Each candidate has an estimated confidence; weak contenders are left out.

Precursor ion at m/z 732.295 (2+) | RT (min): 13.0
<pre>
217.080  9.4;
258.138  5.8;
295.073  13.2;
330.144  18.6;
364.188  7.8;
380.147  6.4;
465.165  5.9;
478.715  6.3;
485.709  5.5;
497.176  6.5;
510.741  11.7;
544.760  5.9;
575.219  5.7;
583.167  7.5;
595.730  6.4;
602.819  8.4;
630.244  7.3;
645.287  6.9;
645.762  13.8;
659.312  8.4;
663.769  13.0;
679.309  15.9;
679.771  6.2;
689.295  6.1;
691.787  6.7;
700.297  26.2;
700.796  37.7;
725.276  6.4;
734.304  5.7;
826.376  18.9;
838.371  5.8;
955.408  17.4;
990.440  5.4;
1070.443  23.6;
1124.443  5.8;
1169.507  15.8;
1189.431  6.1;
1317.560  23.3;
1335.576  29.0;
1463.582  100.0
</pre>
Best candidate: M(+15.99)M(+15.99)VDEFC(+57.02)KDEK
ID confidence: high, 99%
Bond coverage: 5 of 10
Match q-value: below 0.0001
Peak labels: 679.309 y5 | 826.376 y6 | 955.408 y7 | 1070.443 y8 | 1169.507 y9 | 295.073 b2 | 700.297 precursor-CH4SO++ | 1463.582 precursor | 700.796 precursor-CH4SO++ M+1

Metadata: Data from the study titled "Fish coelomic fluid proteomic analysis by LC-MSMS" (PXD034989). Peptides were generated by digestion with trypsin. These spectra were measured on timsTOF Pro.